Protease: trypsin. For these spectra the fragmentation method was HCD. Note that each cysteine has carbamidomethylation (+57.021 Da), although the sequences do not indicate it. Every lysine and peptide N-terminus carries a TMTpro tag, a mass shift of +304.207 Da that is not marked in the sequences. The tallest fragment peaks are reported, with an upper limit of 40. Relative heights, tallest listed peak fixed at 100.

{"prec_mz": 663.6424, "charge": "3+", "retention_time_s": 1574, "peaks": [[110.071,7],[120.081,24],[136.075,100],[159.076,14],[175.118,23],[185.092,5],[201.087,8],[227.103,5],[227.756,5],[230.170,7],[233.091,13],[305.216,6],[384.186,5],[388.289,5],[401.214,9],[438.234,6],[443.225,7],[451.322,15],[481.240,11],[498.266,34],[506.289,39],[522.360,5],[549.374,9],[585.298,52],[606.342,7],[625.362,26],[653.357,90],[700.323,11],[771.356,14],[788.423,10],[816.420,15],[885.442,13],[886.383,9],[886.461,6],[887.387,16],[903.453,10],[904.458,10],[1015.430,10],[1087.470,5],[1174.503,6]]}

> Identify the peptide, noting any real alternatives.
SGGFYSAEDADSPPER, 99%

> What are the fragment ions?
175.118 [y1], 401.214 [y3], 498.266 [y4], 585.298 [y5], 700.323 [y6], 771.356 [y7], 886.383 [y8], 1015.430 [y9], 506.289 [b3], 653.357 [b4], 816.420 [b5], 903.453 [b6], 384.186 [y3-NH3], 481.240 [y4-NH3], 885.442 [b6-H2O], 625.362 [a4], 788.423 [a5], 159.076 [internal SA], 185.092 [internal SP], 201.087 [internal AE], 227.103 [internal PE], 120.081 [Imm-F], 136.075 [Imm-Y], 305.216 [intact tag], 904.458 [b6 13C]

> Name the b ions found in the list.
b3, b4, b5 and b6.

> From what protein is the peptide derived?
Spermatogenesis-associated protein 20 (SPATA20, Q8TB22), residues 376 to 391.

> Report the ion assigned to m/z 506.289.
At m/z 506.289 the ion is b3, which denotes the first 3 residues (SGG), charge 1+.